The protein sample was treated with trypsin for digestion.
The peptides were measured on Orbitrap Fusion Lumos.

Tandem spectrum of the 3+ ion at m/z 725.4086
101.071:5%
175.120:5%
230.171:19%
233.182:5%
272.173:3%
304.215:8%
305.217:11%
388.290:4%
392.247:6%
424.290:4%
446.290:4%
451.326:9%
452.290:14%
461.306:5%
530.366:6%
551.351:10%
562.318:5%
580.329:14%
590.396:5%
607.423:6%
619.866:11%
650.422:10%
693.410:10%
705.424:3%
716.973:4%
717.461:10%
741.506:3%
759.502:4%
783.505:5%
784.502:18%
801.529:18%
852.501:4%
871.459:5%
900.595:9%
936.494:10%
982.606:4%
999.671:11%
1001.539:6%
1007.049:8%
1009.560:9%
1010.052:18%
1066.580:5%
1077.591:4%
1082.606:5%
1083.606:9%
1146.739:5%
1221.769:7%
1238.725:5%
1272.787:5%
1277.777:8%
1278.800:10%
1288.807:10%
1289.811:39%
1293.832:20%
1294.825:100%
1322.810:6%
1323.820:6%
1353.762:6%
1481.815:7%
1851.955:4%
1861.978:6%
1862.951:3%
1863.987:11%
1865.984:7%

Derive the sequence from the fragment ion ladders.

From precursor m/z 725.4086 and charge 3+, the neutral mass comes to 2173.204 Da.

y series, read from the C-terminus, starting from water plus a proton (19.018):
y1 451.326: +432.308 = K(+304.21)
y2 607.423: +156.097 = R
y(n) 982.606: +375.183 = residues not identified by this step
y(n) 1238.725: +256.119 = possibly Q + Q
y(n) 1353.762: +115.037 = D
y(n) 1481.815: +128.053 = Q
Subtracting the last y ion from MH+: 692.40 = residues not identified by this step

b fragments, read from the N-terminus, starting with one proton (1.007):
b1 392.247: +391.240 = S with the terminal +304.21
b3 580.329: +188.082 = a gap that fits S + T (order open)
b4 693.410: +113.081 = L/I
b6 936.494: +243.084 = a gap that fits D + Q, or E + N, or G + W (order open)

The steps fix [+304.2071]-S[188.082 Da]LQD[256.119 Da][375.183 Da]RK[+304.2071], where a mass stands for residues that they leave open. I and L are not distinguished.

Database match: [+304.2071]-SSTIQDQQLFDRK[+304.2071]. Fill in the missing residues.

Gap 188.082 -> ST (188.080)
Gap 256.119 -> QQ (256.117)
Gap 375.183 -> LFD (375.179)
Calculated mass 2173.199 Da; observed 2173.204 Da.

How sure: confident
Explained peaks: 101.071 [imm. Q], 304.215 [y2++], 305.217 [tag ion], 392.247 [b1], 451.326 [y1], 562.318 [b3-H2O], 580.329 [b3], 590.396 [y2-NH3], 607.423 [y2], 619.866 [y7++], 693.410 [b4], 705.424 [y3-NH3], 852.501 [y4-NH3], 936.494 [b6], 982.606 [y5], 1238.725 [y7], 1353.762 [y8], 1481.815 [y9]